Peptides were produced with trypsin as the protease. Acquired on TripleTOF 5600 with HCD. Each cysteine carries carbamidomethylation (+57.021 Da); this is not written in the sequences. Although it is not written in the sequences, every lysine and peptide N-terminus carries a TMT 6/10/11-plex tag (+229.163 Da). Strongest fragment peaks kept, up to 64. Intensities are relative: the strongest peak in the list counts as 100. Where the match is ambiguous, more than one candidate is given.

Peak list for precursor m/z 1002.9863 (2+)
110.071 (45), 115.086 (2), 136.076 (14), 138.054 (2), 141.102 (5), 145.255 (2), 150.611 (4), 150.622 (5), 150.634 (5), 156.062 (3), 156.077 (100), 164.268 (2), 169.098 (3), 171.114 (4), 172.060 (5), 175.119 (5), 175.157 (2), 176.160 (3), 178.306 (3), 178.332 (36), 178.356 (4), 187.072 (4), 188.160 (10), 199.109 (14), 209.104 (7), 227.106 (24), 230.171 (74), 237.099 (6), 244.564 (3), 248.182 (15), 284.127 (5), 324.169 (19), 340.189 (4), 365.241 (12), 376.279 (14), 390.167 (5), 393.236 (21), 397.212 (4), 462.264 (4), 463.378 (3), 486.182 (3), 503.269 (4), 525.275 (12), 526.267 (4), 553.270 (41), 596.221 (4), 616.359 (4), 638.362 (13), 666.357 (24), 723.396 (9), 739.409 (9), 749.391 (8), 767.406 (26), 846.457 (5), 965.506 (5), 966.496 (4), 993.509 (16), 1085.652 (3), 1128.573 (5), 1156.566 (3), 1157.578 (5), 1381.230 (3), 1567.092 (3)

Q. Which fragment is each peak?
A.
ion	m/z
y1+	156.077
y3+	324.169
b1+	393.236
b2+	553.270
b3+	666.357
b4+	767.406
b6+	993.509
b7+	1156.566
y2-H2O+	209.104
b4-H2O+	749.391
b5-H2O+	846.457
a1+	365.241
a2+	525.275
a3+	638.362
a4+	739.409
a6+	965.506
a7+	1128.573
internal-PA-CO	141.102
internal-PA	169.098
internal-LG	171.114
internal-GE	187.072
internal-TP	199.109
internal-PE	227.106
internal-GEP	284.127
internal-PEL	340.189
internal-PEY	390.167
internal-PELG	397.212
imm(H)	110.071
imm(Y)	136.076
cleaved tag	230.171

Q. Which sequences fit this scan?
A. YCLTPEYPELGEPAH
Assignment confidence: 99%

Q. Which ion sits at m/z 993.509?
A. That's b6+ at m/z 993.509, in other words the first 6 residues (YCLTPE), charge 1+.

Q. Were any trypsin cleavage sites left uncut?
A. It has none.

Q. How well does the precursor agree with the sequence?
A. m/z (calc) = 1002.9824; error = +3.9 ppm.